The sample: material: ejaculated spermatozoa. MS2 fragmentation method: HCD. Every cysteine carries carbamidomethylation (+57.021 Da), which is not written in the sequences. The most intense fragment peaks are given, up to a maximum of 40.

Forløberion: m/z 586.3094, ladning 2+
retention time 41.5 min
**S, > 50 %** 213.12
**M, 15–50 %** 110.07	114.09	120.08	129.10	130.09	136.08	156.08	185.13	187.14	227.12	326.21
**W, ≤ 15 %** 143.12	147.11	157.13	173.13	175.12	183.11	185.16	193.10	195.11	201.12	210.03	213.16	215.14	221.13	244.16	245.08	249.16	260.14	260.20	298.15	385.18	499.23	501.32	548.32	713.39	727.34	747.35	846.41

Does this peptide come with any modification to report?
Yes. What should be reported: acetylation on the N-terminus.

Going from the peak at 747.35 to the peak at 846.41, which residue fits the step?
The gap is 99.06, which matches valine (V), residue mass 99.07.

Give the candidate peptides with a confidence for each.
[+42.0106]-VALVTFNSAAH, 99%

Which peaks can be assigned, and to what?
156.08 -> y1 | 227.12 -> y2 | 298.15 -> y3 | 385.18 -> y4 | 499.23 -> y5 | 747.35 -> y7 | 846.41 -> y8 | 213.12 -> b2 | 326.21 -> b3 | 195.11 -> b2-H2O | 114.09 -> a1 | 185.13 -> a2 | 173.13 -> internal VT-CO | 183.11 -> internal VT-H2O | 185.16 -> internal LV-CO | 201.12 -> internal VT | 213.16 -> internal LV | 110.07 -> Imm-H | 120.08 -> Imm-F

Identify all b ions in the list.
b2 and b3.

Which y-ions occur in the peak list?
y1, y2, y3, y4, y5, y7 and y8.

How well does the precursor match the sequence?
theoretical_mz=586.3089; error=+0.8 ppm.